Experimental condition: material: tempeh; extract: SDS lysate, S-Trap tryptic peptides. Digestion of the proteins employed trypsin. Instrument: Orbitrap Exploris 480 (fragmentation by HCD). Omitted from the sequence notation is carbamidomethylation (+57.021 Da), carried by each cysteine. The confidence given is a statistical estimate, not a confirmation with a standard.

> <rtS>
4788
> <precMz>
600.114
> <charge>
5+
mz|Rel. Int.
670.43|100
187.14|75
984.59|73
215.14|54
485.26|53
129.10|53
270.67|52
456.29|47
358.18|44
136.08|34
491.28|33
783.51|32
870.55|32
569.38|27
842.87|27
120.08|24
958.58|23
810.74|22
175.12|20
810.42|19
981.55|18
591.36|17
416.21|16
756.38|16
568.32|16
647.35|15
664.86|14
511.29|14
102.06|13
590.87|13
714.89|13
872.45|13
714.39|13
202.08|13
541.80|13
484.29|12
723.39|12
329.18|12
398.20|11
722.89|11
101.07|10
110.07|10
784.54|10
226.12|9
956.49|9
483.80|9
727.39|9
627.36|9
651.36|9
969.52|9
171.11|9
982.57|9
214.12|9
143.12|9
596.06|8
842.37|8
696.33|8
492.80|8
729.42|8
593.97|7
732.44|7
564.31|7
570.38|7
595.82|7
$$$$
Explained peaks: 101.07 is imm Q; 102.06 is imm E; 120.08 is imm F; 136.08 is imm Y; 175.12 is y1; 358.18 is b3; 491.28 is y8²⁺; 541.80 is y9²⁺; 568.32 is b5; 627.36 is y5; 727.39 is y12-H2O²⁺; 810.42 is y20³⁺; 981.55 is y8
Top hit: SRNPIYSNNFGKFFEITPEKNPQLR
Match confidence: 90%
Modifications: none; Molecular formula: C136H206N38O39; Theoretical neutral mass: 2995.5304 Da